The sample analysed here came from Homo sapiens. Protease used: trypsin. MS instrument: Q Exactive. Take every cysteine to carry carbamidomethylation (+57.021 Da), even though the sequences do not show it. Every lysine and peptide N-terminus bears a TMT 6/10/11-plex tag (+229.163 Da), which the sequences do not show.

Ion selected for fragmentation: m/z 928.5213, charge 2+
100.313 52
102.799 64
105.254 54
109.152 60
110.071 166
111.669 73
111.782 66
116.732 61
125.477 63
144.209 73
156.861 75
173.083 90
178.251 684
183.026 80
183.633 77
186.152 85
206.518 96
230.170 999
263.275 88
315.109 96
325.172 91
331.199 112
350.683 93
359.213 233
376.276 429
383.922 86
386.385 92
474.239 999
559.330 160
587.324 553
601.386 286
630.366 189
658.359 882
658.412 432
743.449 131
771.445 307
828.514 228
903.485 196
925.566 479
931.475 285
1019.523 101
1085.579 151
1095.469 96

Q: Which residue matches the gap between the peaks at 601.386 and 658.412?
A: The residue matching the gap of 57.026 is glycine (G), residue mass 57.021.

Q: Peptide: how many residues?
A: The peptide is 13 residues long.

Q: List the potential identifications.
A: EDLALCPGLGPQK (99%)

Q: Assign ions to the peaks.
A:
230.170: intact tag
315.109: internal CPG
359.213: b_1
376.276: y_1
474.239: b_2
559.330: a_3
587.324: b_3
601.386: y_3
630.366: a_4
658.359: b_4
658.412: y_4
743.449: a_5
771.445: b_5
828.514: y_6
903.485: a_6
925.566: y_7
931.475: b_6

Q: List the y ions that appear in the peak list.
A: y1, y3, y4, y6 and y7.